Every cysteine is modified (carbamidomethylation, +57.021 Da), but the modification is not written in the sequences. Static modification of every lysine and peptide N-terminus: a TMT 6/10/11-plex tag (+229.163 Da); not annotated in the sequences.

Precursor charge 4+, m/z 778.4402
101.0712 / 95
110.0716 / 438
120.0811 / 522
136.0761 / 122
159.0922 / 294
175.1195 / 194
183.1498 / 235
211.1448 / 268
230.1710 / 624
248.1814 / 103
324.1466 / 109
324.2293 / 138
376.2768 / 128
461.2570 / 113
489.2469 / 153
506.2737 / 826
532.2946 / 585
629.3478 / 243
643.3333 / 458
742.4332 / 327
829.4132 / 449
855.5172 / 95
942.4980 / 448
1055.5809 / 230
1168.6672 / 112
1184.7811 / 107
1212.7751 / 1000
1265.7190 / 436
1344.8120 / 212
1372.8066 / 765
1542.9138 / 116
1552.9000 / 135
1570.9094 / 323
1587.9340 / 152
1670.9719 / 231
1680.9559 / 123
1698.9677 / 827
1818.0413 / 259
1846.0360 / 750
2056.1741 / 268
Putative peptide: SGSAPILKCPTQFPLILWHPYAR
Estimated confidence: secure
Modifications: only the fixed ones
Error: +0.4 ppm
Explained intensity: 97%
Cleavages seen: 17 of 22
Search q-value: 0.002
From protein: Protein Niban 2 (NIBAN2, Q96TA1)
Protein positions: 146-168
Protein's organism: Homo sapiens
Measured neutral mass: 3109.732 Da
Fragment annotation:
  101.0712 Q immonium
  110.0716 H immonium
  120.0811 F immonium
  136.0761 Y immonium
  159.0922 W immonium
  175.1195 y1
  183.1498 int PI-28
  211.1448 int PI
  230.1710 whole tag
  324.1466 int WH
  324.2293 int PIL
  461.2570 b3
  489.2469 y4-17
  506.2737 y4
  532.2946 b4
  629.3478 b5
  643.3333 y5
  742.4332 b6
  829.4132 y6
  855.5172 b7
  942.4980 y7
  1055.5809 y8
  1168.6672 y9
  1184.7811 a8
  1212.7751 b8
  1265.7190 y10
  1344.8120 a9
  1372.8066 b9
  1542.9138 a11
  1552.9000 b11-18
  1570.9094 b11
  1670.9719 a12
  1680.9559 b12-18
  1698.9677 b12
  1818.0413 a13
  1846.0360 b13
  2056.1741 b15

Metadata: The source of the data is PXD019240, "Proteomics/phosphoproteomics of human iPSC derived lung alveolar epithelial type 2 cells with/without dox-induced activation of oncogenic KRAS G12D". The sample was sourced from Homo sapiens. Recorded for this sample: strain: iPSC line with NKX2-1 GFP and SFTPC tdTomato reporters; material: iPSC-derived alveolar epithelial type 2 cells; genotype: doxycycline-inducible KRAS G12D in AAVS1; extract: whole proteome; tmt mix: doxycycline vs vehicle. The proteins had been digested by trypsin. Instrument = Q Exactive HF-X. Charge deconvolution was applied to those fragments whose charge was readable.